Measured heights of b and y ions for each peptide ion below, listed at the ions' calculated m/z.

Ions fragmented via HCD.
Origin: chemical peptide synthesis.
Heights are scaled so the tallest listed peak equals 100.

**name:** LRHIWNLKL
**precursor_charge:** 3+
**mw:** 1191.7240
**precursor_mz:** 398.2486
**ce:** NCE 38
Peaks
mz[407.2514]=100 <b3>
mz[270.1924]=90 <b2>
mz[520.3354]=63 <b4>
mz[132.1019]=45 <y1>
mz[820.4576]=43 <b6>
mz[260.1969]=34 <y2>
mz[410.7325]=33 <b6++>
mz[353.7110]=21 <b5++>
mz[706.4147]=16 <b5>
mz[204.1293]=8 <b3++>
mz[373.2809]=4 <y3>

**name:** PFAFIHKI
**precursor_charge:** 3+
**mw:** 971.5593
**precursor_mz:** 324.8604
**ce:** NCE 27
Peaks
mz[397.2558]=100 <y3>
mz[316.1656]=96 <b3>
mz[245.1284]=60 <b2>
mz[260.1969]=54 <y2>
mz[657.4083]=36 <y5>
mz[728.4454]=31 <y6>
mz[510.3398]=25 <y4>
mz[463.2340]=19 <b4>
mz[329.2078]=14 <y5++>
mz[199.1315]=11 <y3++>
mz[364.7263]=10 <y6++>
mz[438.2605]=9 <y7++>
mz[132.1019]=7 <y1>
mz[421.2396]=4 <b7++>
mz[255.6736]=3 <y4++>
mz[357.1921]=2 <b6++>

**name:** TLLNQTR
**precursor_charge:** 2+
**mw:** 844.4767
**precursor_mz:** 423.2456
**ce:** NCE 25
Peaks
mz[631.3522]=100 <y5>
mz[518.2681]=36 <y4>
mz[215.1390]=34 <b2>
mz[316.1797]=7 <y5++>
mz[404.2252]=5 <y3>
mz[372.7218]=4 <y6++>
mz[744.4363]=3 <y6>
mz[328.2231]=2 <b3>
mz[276.1666]=2 <y2>
mz[175.1190]=2 <y1>
mz[442.2660]=1 <b4>
mz[259.6377]=1 <y4++>
mz[570.3246]=1 <b5>

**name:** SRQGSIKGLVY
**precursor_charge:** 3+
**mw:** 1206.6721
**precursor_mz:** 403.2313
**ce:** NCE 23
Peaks
mz[182.0812]=100 <y1>
mz[513.8063]=84 <b10++>
mz[464.2722]=46 <b9++>
mz[629.3365]=36 <b6>
mz[757.4315]=16 <b7>
mz[407.7301]=7 <b8++>
mz[516.2525]=6 <b5>
mz[379.2194]=6 <b7++>
mz[281.1496]=3 <y2>
mz[244.1404]=3 <b2>
mz[814.4530]=2 <b8>
mz[579.3501]=2 <y5>
mz[372.1990]=2 <b3>
mz[692.4341]=1 <y6>
mz[927.5370]=1 <b9>

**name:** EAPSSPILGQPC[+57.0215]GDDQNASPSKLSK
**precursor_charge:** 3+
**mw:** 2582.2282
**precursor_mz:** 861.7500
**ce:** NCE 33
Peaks
mz[802.3727]=100 <y15++>
mz[659.4086]=66 <y6>
mz[1603.7380]=58 <y15>
mz[746.4407]=41 <y7>
mz[1056.5232]=39 <y20++>
mz[951.4547]=23 <y18++>
mz[817.4778]=22 <y8>
mz[894.9127]=22 <y17++>
mz[234.1448]=20 <y2>
mz[1346.6547]=18 <y13>
mz[347.2289]=17 <y3>
mz[931.5208]=15 <y9>
mz[1174.6062]=14 <y11>
mz[201.0870]=14 <b2>
mz[1059.5793]=12 <y10>
mz[475.3239]=10 <y4>
mz[147.1128]=9 <y1>
mz[1100.0392]=8 <y21++>
mz[1506.6853]=6 <y14>
mz[1788.8181]=6 <y17>
mz[330.2080]=6 <y6++>
mz[562.3559]=6 <y5>
mz[472.2038]=5 <b5>
mz[753.8463]=5 <y14++>
mz[673.8309]=4 <y13++>
mz[866.4020]=4 <y16++>

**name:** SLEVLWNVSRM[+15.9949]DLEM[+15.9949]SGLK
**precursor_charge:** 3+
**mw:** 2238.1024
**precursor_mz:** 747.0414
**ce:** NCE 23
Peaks
mz[849.4029]=100 <y14++>
mz[1020.0004]=80 <y17++>
mz[905.9449]=80 <y15++>
mz[955.4791]=47 <y16++>
mz[201.1234]=44 <b2>
mz[330.1660]=41 <b3>
mz[756.3633]=38 <y13++>
mz[429.2344]=33 <b4>
mz[680.3284]=20 <y6>
mz[649.8076]=18 <y11++>
mz[542.3184]=17 <b5>
mz[699.3418]=11 <y12++>
mz[723.8559]=11 <b12++>
mz[606.2916]=7 <y10++>
mz[728.3978]=6 <b6>
mz[1055.4747]=5 <y9>
mz[780.3979]=4 <b13++>
mz[941.5091]=4 <b8>
mz[147.1128]=4 <y1>
mz[551.2858]=4 <y5>
mz[793.4124]=3 <y7>
mz[842.4407]=3 <b7>
mz[908.4393]=3 <y8>
mz[404.2504]=3 <y4>
mz[844.9193]=2 <b14++>
mz[666.3425]=2 <b11++>
mz[1028.5411]=1 <b9>
mz[317.2183]=1 <y3>

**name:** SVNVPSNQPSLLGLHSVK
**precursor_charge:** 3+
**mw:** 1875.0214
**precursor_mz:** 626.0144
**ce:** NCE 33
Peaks
mz[301.1506]=100 <b3>
mz[1050.6306]=98 <y10>
mz[738.9121]=89 <y14++>
mz[187.1077]=55 <b2>
mz[640.3777]=29 <y6>
mz[470.2722]=19 <y4>
mz[753.4617]=18 <y7>
mz[400.2191]=15 <b4>
mz[333.2133]=12 <y3>
mz[147.1128]=12 <y1>
mz[953.5778]=11 <y9>
mz[525.8190]=9 <y10++>
mz[788.4463]=8 <y15++>
mz[866.5458]=7 <y8>
mz[1476.8169]=6 <y14>
mz[690.3857]=5 <y13++>
mz[1379.7642]=5 <y13>
mz[1292.7321]=4 <y12>
mz[646.8697]=4 <y12++>
mz[583.3562]=4 <y5>
mz[1178.6892]=3 <y11>
mz[246.1812]=3 <y2>
mz[826.4053]=1 <b8>

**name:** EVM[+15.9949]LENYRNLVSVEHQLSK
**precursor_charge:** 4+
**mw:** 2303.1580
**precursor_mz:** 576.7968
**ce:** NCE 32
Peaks
mz[927.4894]=100 <y8>
mz[643.6778]=50 <y16+++>
mz[605.9831]=48 <y15+++>
mz[741.3890]=43 <y6>
mz[612.3464]=43 <y5>
mz[908.4710]=33 <y15++>
mz[464.2484]=32 <y8++>
mz[147.1128]=27 <y1>
mz[234.1448]=23 <y2>
mz[306.6768]=23 <y5++>
mz[843.9497]=20 <y14++>
mz[840.4574]=19 <y7>
mz[562.9689]=18 <y14+++>
mz[475.2875]=18 <y4>
mz[692.6896]=16 <y17+++>
mz[513.7825]=12 <y9++>
mz[229.1183]=12 <b2>
mz[347.2289]=11 <y3>
mz[1026.5579]=10 <y9>
mz[420.7323]=10 <y7++>
mz[524.9546]=7 <y13+++>
mz[786.9283]=4 <y13++>
mz[526.2475]=4 <b8++>
mz[376.1537]=4 <b3>
mz[371.1981]=3 <y6++>

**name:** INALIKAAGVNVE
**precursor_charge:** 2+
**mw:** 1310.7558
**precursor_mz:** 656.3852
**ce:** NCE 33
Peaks
mz[299.1714]=100 <b3>
mz[228.1343]=71 <b2>
mz[247.1288]=45 <y2>
mz[412.2554]=41 <b4>
mz[148.0604]=26 <y1>
mz[1065.6415]=15 <b11>
mz[525.3395]=9 <b5>
mz[724.4716]=9 <b7>
mz[951.5986]=8 <b10>
mz[787.4308]=8 <y8>
mz[900.5149]=8 <y9>
mz[361.1718]=7 <y3>
mz[795.5087]=6 <b8>
mz[1084.6361]=5 <y11>
mz[852.5302]=5 <b9>
mz[533.3244]=4 <b11++>
mz[653.4344]=4 <b6>
mz[1013.5990]=4 <y10>
mz[582.8586]=2 <b12++>
mz[1198.6790]=2 <y12>
mz[476.3029]=2 <b10++>
mz[659.3359]=1 <y7>
mz[588.2988]=1 <y6>
mz[1164.7100]=1 <b12>
mz[517.2617]=1 <y5>
mz[460.2402]=1 <y4>
mz[426.7687]=1 <b9++>

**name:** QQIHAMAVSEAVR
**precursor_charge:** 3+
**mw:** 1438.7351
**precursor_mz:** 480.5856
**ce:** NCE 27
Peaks
mz[561.2991]=100 <y5>
mz[731.4046]=25 <y7>
mz[660.3675]=24 <y6>
mz[345.2245]=21 <y3>
mz[474.2671]=18 <y4>
mz[862.4451]=16 <y8>
mz[780.3821]=13 <b7>
mz[390.6947]=10 <b7++>
mz[281.1532]=8 <y5++>
mz[578.3045]=8 <b5>
mz[175.1190]=8 <y1>
mz[592.3162]=6 <y11++>
mz[355.1761]=4 <b6++>
mz[535.7742]=3 <y10++>
mz[289.6559]=3 <b5++>
mz[709.3450]=2 <b6>
mz[330.6874]=2 <y6++>

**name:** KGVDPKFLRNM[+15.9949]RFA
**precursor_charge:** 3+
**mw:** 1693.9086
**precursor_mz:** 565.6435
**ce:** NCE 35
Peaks
mz[648.3557]=100 <y10++>
mz[783.9141]=38 <y13++>
mz[400.2191]=36 <b4>
mz[237.1234]=11 <y2>
mz[285.1921]=10 <b3>
mz[705.8692]=8 <y11++>
mz[186.1237]=7 <b2>
mz[755.4034]=7 <y12++>
mz[599.8293]=4 <y9++>
mz[535.7819]=4 <y8++>
mz[393.2245]=4 <y3>
mz[654.3028]=2 <y5>
mz[540.2599]=1 <y4>
mz[313.1870]=1 <b6++>

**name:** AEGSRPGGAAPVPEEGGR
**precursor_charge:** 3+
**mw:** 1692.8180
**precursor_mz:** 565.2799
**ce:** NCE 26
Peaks
mz[644.2998]=100 <y6>
mz[322.6536]=59 <y6++>
mz[854.4115]=53 <b10>
mz[476.2358]=35 <b11++>
mz[747.3764]=31 <y16++>
mz[840.4210]=22 <y8>
mz[427.7094]=17 <b10++>
mz[1050.5327]=17 <b12>
mz[420.7141]=14 <y8++>
mz[783.3744]=11 <b9>
mz[525.7700]=9 <b12++>
mz[201.0870]=9 <b2>
mz[392.1908]=6 <b9++>
mz[418.2045]=5 <y4>
mz[547.2471]=5 <y5>
mz[743.3682]=5 <y7>
mz[811.8977]=2 <y17++>
mz[289.1619]=2 <y3>
mz[456.2327]=2 <y9++>
mz[501.2416]=2 <b5>
mz[712.3373]=1 <b8>
mz[718.8657]=1 <y15++>
mz[597.2991]=1 <y13++>
mz[372.1878]=1 <y7++>
mz[258.1085]=1 <b3>
mz[356.6723]=1 <b8++>
mz[911.4581]=1 <y9>
mz[175.1190]=1 <y1>

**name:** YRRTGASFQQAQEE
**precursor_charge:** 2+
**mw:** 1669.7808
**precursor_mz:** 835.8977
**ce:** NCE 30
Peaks
mz[762.3711]=100 <b13++>
mz[697.8499]=43 <b12++>
mz[633.8206]=26 <b11++>
mz[598.3020]=23 <b10++>
mz[754.3660]=20 <y13++>
mz[534.2727]=15 <b9++>
mz[277.1030]=15 <y2>
mz[405.1616]=12 <y3>
mz[476.2728]=11 <b3>
mz[1351.6237]=11 <y12>
mz[320.1717]=10 <b2>
mz[148.0604]=9 <y1>

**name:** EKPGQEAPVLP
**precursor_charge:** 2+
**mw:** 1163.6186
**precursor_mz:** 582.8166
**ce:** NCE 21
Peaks
mz[1049.5626]=100 <b10>
mz[116.0706]=74 <y1>
mz[525.2849]=32 <b10++>
mz[936.4785]=28 <b9>
mz[229.1547]=17 <y2>
mz[907.4883]=14 <y9>
mz[740.3574]=8 <b7>
mz[468.7429]=7 <b9++>